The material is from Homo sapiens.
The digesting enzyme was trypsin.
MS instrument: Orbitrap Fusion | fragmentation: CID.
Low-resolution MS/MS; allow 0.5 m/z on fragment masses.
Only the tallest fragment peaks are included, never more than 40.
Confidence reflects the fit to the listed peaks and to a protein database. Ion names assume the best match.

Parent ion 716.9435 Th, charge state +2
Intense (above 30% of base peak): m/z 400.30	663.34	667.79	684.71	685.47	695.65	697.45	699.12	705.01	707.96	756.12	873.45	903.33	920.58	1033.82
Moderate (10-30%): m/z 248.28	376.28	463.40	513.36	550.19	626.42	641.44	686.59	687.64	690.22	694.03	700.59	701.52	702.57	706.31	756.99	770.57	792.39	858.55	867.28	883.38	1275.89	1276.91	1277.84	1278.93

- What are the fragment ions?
  m/z 376.28: y1 +K[+229.1629]
m/z 463.40: y2 +S
m/z 550.19: y3 +S
m/z 663.34: y4 +L
m/z 792.39: y5 +E
m/z 920.58: y6 +Q
m/z 1033.82: y7 +L
m/z 400.30: b1 +[+229.1629]-K[+42.0106]
m/z 513.36: b2 +L
m/z 641.44: b3 +Q
m/z 770.57: b4 +E
m/z 883.38: b5 +L
m/z 707.96: p-H2O^2

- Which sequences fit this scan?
  [+229.1629]-K[+42.0106]LQELSSK[+229.1629]
How sure: 99%
Also possible: none in contention